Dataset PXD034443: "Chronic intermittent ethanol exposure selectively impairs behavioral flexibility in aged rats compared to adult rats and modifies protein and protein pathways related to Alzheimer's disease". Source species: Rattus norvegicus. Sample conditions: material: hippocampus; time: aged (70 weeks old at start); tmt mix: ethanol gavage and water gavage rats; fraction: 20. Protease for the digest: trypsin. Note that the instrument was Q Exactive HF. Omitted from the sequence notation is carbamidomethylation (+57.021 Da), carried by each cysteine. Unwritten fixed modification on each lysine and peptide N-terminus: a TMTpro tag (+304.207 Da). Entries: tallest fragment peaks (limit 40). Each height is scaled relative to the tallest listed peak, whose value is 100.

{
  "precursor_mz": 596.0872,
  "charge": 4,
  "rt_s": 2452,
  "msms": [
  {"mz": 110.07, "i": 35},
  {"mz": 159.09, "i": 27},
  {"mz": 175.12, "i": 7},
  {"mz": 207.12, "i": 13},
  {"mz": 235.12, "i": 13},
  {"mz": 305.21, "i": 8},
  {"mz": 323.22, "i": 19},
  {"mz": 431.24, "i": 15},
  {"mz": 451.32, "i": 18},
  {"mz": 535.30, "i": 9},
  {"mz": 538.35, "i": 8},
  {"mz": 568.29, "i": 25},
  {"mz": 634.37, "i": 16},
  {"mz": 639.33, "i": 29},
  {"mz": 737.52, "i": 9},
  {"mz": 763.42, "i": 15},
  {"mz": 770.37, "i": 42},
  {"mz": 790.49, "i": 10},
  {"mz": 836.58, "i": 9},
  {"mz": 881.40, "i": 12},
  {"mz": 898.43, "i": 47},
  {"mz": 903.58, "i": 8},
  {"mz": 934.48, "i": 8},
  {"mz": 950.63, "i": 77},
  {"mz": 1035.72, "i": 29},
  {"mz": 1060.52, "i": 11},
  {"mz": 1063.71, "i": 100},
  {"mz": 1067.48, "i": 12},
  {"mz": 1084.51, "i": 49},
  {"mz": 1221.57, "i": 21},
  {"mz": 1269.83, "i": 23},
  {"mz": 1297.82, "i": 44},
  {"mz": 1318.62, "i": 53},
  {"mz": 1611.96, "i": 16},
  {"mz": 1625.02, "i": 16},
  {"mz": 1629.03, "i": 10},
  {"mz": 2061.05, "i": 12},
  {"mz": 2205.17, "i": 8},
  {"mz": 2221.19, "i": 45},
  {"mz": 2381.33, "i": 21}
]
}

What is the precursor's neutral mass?
Using (m/z − 1.00728) × 4, the mass is 2380.320 Da.

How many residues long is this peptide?
Peptide length = 15 residues.

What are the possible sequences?
KVNIPHWQMAHAQGR [0.99]

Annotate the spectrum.
mz,ion
110.07,immonium H
159.09,immonium W
175.12,y1
207.12,int(PH-28)
235.12,int(PH)
305.21,tag ion
431.24,y4
568.29,y5
639.33,y6
737.52,b1
770.37,y7
836.58,b2
881.40,y8-17
898.43,y8
950.63,b3
1035.72,a4
1063.71,b4
1067.48,y9-17
1084.51,y9
1221.57,y10
1269.83,a6
1297.82,b6
1318.62,y11
1611.96,b8
2381.33,parent

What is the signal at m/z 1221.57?
m/z 1221.57 is y10: the last 10 residues (HWQMAHAQGR), charge 1+.